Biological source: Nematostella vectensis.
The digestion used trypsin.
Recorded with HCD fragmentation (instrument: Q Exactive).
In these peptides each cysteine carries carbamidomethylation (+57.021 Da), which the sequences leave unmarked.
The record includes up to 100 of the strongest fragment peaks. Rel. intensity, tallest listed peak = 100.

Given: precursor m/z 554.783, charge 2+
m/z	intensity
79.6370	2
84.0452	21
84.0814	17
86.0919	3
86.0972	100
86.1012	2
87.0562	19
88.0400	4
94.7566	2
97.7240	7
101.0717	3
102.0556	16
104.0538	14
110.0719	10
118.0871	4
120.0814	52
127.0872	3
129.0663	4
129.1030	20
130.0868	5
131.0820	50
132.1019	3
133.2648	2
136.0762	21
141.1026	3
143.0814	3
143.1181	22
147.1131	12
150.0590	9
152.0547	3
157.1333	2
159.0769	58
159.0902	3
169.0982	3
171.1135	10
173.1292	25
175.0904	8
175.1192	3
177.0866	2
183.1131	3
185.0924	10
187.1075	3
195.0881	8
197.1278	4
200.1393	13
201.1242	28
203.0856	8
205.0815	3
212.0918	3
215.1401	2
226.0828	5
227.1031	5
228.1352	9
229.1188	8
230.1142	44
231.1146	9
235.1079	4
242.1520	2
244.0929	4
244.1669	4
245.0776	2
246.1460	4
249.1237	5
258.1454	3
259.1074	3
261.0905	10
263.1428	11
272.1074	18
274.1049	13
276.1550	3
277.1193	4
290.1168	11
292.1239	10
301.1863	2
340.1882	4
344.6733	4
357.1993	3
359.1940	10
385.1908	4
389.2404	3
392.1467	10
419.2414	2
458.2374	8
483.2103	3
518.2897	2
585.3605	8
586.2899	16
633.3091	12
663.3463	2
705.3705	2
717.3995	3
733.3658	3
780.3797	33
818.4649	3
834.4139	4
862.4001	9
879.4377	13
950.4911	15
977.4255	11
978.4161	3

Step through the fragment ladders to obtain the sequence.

Neutral mass 1107.551 Da (precursor m/z 554.783, 2+).

y series from the C-terminal end, starting value H2O + H+ (19.018):
y1 147.1131: +128.0953 = K
y2 276.1550: +129.0419 = E
y3 389.2404: +113.0854 = L/I
y5 633.3091: +244.0687 = a gap that may be D + E, or M(+15.99) + P (this step gives no order)
y6 780.3797: +147.0706 = F
y8 950.4911: +170.1114 = a gap that may be A + V, or G + L/I (this step gives no order)
Mass difference, last y ion to MH+: 158.07 = a gap that may be A + S, or G + T (this step gives no order)

We read the b series from the N-terminus, starting from a proton (1.007):
b2 159.0769: +158.0696 = a gap that may be A + S, or G + T (this step gives no order)
b3 230.1142: +71.0373 = A

From b 230.1142, y 780.3797 and the neutral mass: 99.07 = V

From these steps alone: [158.0696]AVF[244.0687]LEK. L = Leu or Ile.

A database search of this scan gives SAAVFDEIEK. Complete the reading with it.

- SA: calculated 158.069, observed 158.0696
- DE: calculated 244.070, observed 244.0687
The whole peptide comes to 1107.545 Da, against 1107.551 measured.

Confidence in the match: confident, 99%
Explained peaks:
Imm-L/I 86.0972
b2 159.0769
Imm-F 120.0814
a2 131.0820
b3 230.1142
y6 780.3797
int AV-CO 143.1181
Imm-E-H2O 84.0452
y1-H2O 129.1030
Imm-K-NH3 84.0814
Imm-E 102.0556
y8 950.4911
y1 147.1131
y5 633.3091
int AV 171.1135
int FDE 392.1467
b5-H2O 458.2374
y1-NH3 130.0868
Imm-D 88.0400
y2-H2O 258.1454
int AA 143.0814
y3 389.2404
y2 276.1550
int DE 245.0776
int AAV 242.1520